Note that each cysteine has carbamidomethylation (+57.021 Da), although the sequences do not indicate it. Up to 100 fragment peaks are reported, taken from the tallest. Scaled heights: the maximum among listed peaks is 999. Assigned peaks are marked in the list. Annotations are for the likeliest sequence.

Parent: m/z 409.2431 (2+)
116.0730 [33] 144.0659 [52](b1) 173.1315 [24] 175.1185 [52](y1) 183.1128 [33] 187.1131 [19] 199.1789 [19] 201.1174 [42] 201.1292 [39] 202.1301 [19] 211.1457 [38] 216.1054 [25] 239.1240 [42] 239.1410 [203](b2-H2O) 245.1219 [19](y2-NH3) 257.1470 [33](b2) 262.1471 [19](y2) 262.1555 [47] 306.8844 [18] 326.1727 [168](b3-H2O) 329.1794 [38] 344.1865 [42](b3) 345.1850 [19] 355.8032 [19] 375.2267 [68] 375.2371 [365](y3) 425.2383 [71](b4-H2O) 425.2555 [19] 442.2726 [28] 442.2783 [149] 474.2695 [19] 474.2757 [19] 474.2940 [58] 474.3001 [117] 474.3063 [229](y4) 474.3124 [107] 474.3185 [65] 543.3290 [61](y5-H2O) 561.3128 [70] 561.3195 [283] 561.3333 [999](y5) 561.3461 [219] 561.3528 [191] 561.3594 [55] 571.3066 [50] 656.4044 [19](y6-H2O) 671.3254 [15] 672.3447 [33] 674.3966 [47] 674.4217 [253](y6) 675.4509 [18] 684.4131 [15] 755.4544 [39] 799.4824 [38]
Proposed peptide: (+42.01)-TLSVLSR
P(correct): 99%
Elemental formula: C35H64N10O12
Theoretical neutral mass: 816.4705 Da
Precursor error: +1.4 ppm
Backbone bonds with an ion: 6 of 6
Neutral mass: 816.472 Da
Order not fixed by the main ion series: none

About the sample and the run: Organisms in this study: Pan troglodytes and Pongo pygmaeus. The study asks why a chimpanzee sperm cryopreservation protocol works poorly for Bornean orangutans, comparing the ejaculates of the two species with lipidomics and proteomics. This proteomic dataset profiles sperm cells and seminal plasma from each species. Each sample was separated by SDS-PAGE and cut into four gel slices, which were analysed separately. Sample details: material: sperm cells. The enzyme used for digestion was trypsin. The experiment used Orbitrap Fusion as its mass spectrometer.